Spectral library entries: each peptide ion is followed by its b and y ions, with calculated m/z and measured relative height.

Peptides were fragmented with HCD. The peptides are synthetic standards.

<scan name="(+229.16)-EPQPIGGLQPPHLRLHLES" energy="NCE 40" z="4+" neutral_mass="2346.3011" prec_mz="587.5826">
<m_z>359.213 456.266 485.235 502.785 551.312 556.318 584.324 598.320 599.838 754.421 777.431 851.482 867.505 882.499 1004.564 1101.616 1198.669 1326.728 1553.855</m_z>
<intensity>65 19 3 6 7 31 100 1 18 7 3 4 7 1 7 19 49 2 1</intensity>
<annotation>"b1" "b2" "y4" "y8^2+" "y9^2+" "y15^3+" "b3" "y5" "y10^2+" "y6" "y14^2+" "b6" "y7" "y16^2+" "y8" "y9" "y10" "y11" "y14"</annotation>
</scan>

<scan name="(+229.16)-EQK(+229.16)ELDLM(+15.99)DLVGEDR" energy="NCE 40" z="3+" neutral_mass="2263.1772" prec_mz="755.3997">
<m_z>175.119 290.146 359.213 419.188 422.768 476.210 487.290 543.832 575.278 601.345 657.887 688.362 731.405 788.918 803.389 844.529 973.572 1045.540 1063.509 1086.656 1201.683</m_z>
<intensity>64 33 19 2 8 13 33 13 10 100 14 55 1 9 12 1 4 11 1 1 4</intensity>
<annotation>"y1" "y2" "b1" "y3" "b3^2+" "y4" "b4^2+" "b5^2+" "y5" "b6^2+" "b7^2+" "y6" "b8^2+" "b9^2+" "y7" "b3" "b4" "b14^2+" "y9" "b5" "b6"</annotation>
</scan>

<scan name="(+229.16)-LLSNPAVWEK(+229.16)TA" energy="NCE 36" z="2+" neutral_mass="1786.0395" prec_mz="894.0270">
<m_z>343.254 456.338 543.370 548.361 657.413 677.403 754.466 798.979 825.503 849.503 863.482 924.572 962.551 1033.588 1110.651 1130.641 1239.693 1244.684 1331.716</m_z>
<intensity>100 30 21 20 35 13 4 14 19 8 31 17 10 5 4 33 8 6 10</intensity>
<annotation>"b1" "b2" "b3" "y3" "b4" "y4" "b5" "b10^2+" "b6" "b11^2+" "y5" "b7" "y6" "y7" "b8" "y8" "b9" "y9" "y10"</annotation>
</scan>

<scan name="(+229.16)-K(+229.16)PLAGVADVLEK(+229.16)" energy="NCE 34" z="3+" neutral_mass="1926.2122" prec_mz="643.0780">
<m_z>294.218 309.705 376.276 399.286 434.805 463.315 505.318 512.850 548.368 587.428 605.882 618.402 655.416 670.903 711.958 717.471 776.479 832.498 868.602 903.535 925.624 1002.603 1024.692 1059.625 1130.662 1210.756 1340.799</m_z>
<intensity>13 2 19 10 14 22 31 38 26 12 100 36 38 3 11 14 5 11 1 12 2 1 2 3 2 2 2</intensity>
<annotation>"b1^2+" "y3^2+" "y1" "b3^2+" "b4^2+" "b5^2+" "y2" "b6^2+" "b7^2+" "b1" "b8^2+" "y3" "b9^2+" "y11^2+" "b10^2+" "y4" "b11^2+" "y5" "b4" "y6" "b5" "y7" "b6" "y8" "y9" "b8" "y11"</annotation>
</scan>

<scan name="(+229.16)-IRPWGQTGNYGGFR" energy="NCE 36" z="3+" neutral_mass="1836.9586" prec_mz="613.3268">
<m_z>175.119 250.181 298.708 322.187 343.254 379.209 391.747 420.258 436.230 484.287 499.355 534.811 563.322 596.408 599.294 620.343 670.313 701.875 713.337 730.386 748.363 758.897 770.358 832.431 839.509 871.406 967.568 999.464 1056.486 1068.615 1125.637 1239.680 1242.565 1339.618 1516.786</m_z>
<intensity>80 15 2 5 18 12 4 16 40 21 7 13 25 3 43 100 5 24 22 51 10 92 76 35 12 66 5 15 42 12 4 12 7 28 4</intensity>
<annotation>"y1" "b2^2+" "b3^2+" "y2" "b1" "y3" "b4^2+" "b5^2+" "y4" "b6^2+" "b2" "b7^2+" "b8^2+" "b3" "y5" "b9^2+" "y12^2+" "b10^2+" "y6" "b11^2+" "y13^2+" "b12^2+" "y7" "b13^2+" "b5" "y8" "b6" "y9" "y10" "b7" "b8" "b9" "y11" "y12" "b12"</annotation>
</scan>

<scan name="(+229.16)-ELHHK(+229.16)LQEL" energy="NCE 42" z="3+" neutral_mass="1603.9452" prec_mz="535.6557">
<m_z>132.102 305.182 359.213 373.711 389.203 472.297 498.806 502.287 552.340 567.335 608.882 609.356 672.911 746.415 859.545 996.604</m_z>
<intensity>8 6 59 26 2 77 4 11 17 4 5 100 2 8 9 2</intensity>
<annotation>"y1" "b3^2+" "b1" "b4^2+" "y3" "b2" "y6^2+" "y4" "b5^2+" "y7^2+" "b6^2+" "b3" "b7^2+" "b4" "y5" "y6"</annotation>
</scan>

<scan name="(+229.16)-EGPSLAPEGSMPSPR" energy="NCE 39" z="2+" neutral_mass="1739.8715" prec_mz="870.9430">
<m_z>175.119 272.172 359.213 416.234 456.257 479.227 513.287 587.297 600.319 674.329 713.403 731.350 784.440 860.393 957.446 1010.536 1028.483 1067.557 1141.567 1154.589 1228.599 1285.630 1325.652 1382.682 1469.714</m_z>
<intensity>16 28 100 49 42 3 6 11 43 5 56 60 81 4 52 8 27 5 9 12 3 7 11 25 1</intensity>
<annotation>"y1" "y2" "b1" "b2" "y4" "y9^2+" "b3" "y5" "b4" "y6" "b5" "y7" "b6" "y8" "y9" "b8" "y10" "b9" "y11" "b10" "y12" "b11" "y13" "b12" "b13"</annotation>
</scan>

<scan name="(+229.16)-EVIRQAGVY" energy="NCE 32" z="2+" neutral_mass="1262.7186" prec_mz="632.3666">
<m_z>182.081 281.150 338.171 359.213 364.237 428.266 458.281 463.785 492.295 541.830 571.365 693.368 727.466 806.452 905.520 926.562 983.584 1082.652</m_z>
<intensity>52 14 4 58 63 27 60 20 63 100 67 16 22 34 76 6 20 12</intensity>
<annotation>"y1" "y2" "y3" "b1" "b4^2+" "b5^2+" "b2" "b6^2+" "b7^2+" "b8^2+" "b3" "y6" "b4" "y7" "y8" "b6" "b7" "b8"</annotation>
</scan>

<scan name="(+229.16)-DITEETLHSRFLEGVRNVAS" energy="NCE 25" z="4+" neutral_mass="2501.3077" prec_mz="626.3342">
<m_z>106.050 177.087 345.197 458.281 471.251 491.264 528.958 546.299 557.968 559.329 562.641 584.806 600.982 605.655 624.346 645.368 667.862 688.371 702.389 720.047 736.392 776.083 792.934 799.762 817.414 831.432 843.458 907.979 918.462 1031.546</m_z>
<intensity>15 10 3 8 3 27 10 3 13 13 20 17 20 25 5 5 40 30 13 3 100 28 18 38 20 10 18 5 17 8</intensity>
<annotation>"y1" "y2" "b1" "b2" "b10^3+" "y13^3+" "y14^3+" "y5" "b12^3+" "b3" "y15^3+" "b8^2+" "b13^3+" "y16^3+" "y11^2+" "y6" "y12^2+" "b4" "y7" "y19^3+" "y13^2+" "b18^3+" "y14^2+" "b19^3+" "b5" "y8" "y15^2+" "y16^2+" "b6" "b7"</annotation>
</scan>

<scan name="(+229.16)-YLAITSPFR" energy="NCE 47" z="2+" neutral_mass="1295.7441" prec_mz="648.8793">
<m_z>175.119 322.187 393.234 419.240 506.318 577.355 607.320 690.439 720.404 878.518 904.525</m_z>
<intensity>92 4 92 25 61 100 7 23 4 2 6</intensity>
<annotation>"y1" "y2" "b1" "y3" "b2" "b3" "y5" "b4" "y6" "b6" "y8"</annotation>
</scan>

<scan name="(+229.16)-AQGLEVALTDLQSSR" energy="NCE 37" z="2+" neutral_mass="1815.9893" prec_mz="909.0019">
<m_z>175.119 262.151 301.207 349.183 429.266 477.242 486.287 590.326 599.371 705.353 728.414 806.400 827.482 898.520 919.484 990.521 1011.604 1089.590 1112.651 1218.632 1227.678 1331.717 1340.762 1388.738 1468.821 1516.797</m_z>
<intensity>17 5 38 6 29 6 23 100 22 7 54 9 32 35 10 21 13 19 5 14 27 5 4 19 2 10</intensity>
<annotation>"y1" "y2" "b1" "y3" "b2" "y4" "b3" "y5" "b4" "y6" "b5" "y7" "b6" "b7" "y8" "y9" "b8" "y10" "b9" "y11" "b10" "y12" "b11" "y13" "b12" "y14"</annotation>
</scan>